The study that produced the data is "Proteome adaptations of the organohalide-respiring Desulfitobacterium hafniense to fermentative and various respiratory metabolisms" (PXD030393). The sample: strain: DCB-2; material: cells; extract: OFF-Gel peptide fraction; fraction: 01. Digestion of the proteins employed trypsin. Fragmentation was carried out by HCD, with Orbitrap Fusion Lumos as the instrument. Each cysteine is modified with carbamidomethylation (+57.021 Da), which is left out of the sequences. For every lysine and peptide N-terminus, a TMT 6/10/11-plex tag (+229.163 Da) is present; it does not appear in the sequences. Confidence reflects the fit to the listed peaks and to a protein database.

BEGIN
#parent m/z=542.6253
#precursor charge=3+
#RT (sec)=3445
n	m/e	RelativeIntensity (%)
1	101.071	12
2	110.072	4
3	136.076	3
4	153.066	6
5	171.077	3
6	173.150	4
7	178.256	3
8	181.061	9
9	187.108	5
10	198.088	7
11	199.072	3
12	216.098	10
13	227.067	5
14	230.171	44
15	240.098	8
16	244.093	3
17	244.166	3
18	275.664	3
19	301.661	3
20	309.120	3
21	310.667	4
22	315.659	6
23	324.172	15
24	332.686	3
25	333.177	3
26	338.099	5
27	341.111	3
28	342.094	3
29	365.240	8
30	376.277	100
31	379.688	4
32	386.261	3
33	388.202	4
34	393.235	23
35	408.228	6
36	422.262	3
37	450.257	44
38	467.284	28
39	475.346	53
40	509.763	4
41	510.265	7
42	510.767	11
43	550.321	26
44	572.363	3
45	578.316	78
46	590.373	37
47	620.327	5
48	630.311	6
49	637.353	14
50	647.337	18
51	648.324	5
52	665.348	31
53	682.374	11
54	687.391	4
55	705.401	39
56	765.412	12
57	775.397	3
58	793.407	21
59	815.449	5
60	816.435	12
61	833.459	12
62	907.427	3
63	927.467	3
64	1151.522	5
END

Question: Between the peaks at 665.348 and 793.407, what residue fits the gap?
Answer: The two peaks differ by 128.059; this matches glutamine (Q), residue mass 128.059.

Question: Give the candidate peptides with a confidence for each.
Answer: YGQSQQDDVK
Confidence in the match: near certain, 99%

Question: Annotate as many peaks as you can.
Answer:
ion	m/z
immonium Q	101.071
immonium Y	136.076
int. QS-H2O	198.088
int. QS	216.098
whole tag	230.171
int. QD	244.093
a(1)	365.240
y(1)	376.277
b(1)	393.235
y(5)-H2O++	408.228
a(2)	422.262
b(2)	450.257
y(2)	475.346
a(3)	550.321
y(3)-H2O	572.363
b(3)	578.316
y(3)	590.373
a(4)	637.353
b(4)-H2O	647.337
b(4)-NH3	648.324
b(4)	665.348
y(4)-H2O	687.391
y(4)	705.401
a(5)	765.412
b(5)-H2O	775.397
b(5)	793.407
y(5)-H2O	815.449
y(5)-NH3	816.435
y(5)	833.459
b(8)	1151.522

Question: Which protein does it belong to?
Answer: Uncharacterized protein (Dhaf_4157, B8FTS3), residues 147 to 156.

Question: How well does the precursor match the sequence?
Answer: By calculation the m/z is 542.6227, which means an error of +4.8 ppm.

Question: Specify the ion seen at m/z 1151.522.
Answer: The peak at m/z 1151.522 is assigned to b(8), which represents the first 8 residues (YGQSQQDD), charge 1+.